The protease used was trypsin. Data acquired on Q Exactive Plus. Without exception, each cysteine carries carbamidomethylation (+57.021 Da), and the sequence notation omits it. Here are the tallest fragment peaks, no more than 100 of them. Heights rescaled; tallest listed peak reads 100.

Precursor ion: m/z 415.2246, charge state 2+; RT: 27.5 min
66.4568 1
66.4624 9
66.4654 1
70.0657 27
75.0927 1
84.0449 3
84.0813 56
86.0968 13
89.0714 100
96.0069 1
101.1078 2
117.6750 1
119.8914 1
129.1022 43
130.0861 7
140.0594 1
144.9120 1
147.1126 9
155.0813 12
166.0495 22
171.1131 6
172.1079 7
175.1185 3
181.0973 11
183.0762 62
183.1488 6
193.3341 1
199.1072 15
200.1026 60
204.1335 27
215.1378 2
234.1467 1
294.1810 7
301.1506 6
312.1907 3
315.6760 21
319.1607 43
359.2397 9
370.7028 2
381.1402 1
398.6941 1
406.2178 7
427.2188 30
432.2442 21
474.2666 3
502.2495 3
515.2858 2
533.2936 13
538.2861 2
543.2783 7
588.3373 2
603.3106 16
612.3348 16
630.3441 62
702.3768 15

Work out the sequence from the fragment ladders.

Neutral mass 828.435 Da (precursor m/z 415.2246, 2+).

From the C-terminus, the y series, with water plus one proton (19.018) as its origin:
y1 147.1126: +128.0948 = K
y2 204.1335: +57.0209 = G
y3 319.1607: +115.0272 = perhaps D
y4 432.2442: +113.0835 = L/I
y5 533.2936: +101.0494 = T
y6 630.3441: +97.0505 = P
Spacing between the final y ion and MH+: 199.10 = maybe A + Q; order not shown

Combined: [gap 199.10]PTL[gap 115.0272]GK. These steps give only the mass of each gap. Read L as L or I.

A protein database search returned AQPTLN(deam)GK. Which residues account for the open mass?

199.10: AQ, 199.096 by calculation
115.0272: N(deam), 115.027 by calculation
Calculated mass 828.434 Da; observed 828.435 Da.

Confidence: 0.99
Annotated peaks:
mz,ion
147.1126,y1
204.1335,y2
319.1607,y3
432.2442,y4
533.2936,y5
630.3441,y6
315.6760,y6++
200.1026,b2
129.1022,y1-H2O
130.0861,y1-NH3
301.1506,y3-H2O
515.2858,y5-H2O
612.3348,y6-H2O
370.7028,y7-H2O++
183.0762,b2-NH3
172.1079,a2
406.2178,p-H2O++
171.1131,internal-PT-CO
181.0973,internal-PT-H2O
199.1072,internal-PT
215.1378,internal-TL
294.1810,internal-PTL-H2O
312.1907,internal-PTL
427.2188,internal-PTLN(deam)
70.0657,imm. P
84.0449,imm. Q-NH3
84.0813,imm. K-NH3
86.0968,imm. L/I
101.1078,imm. K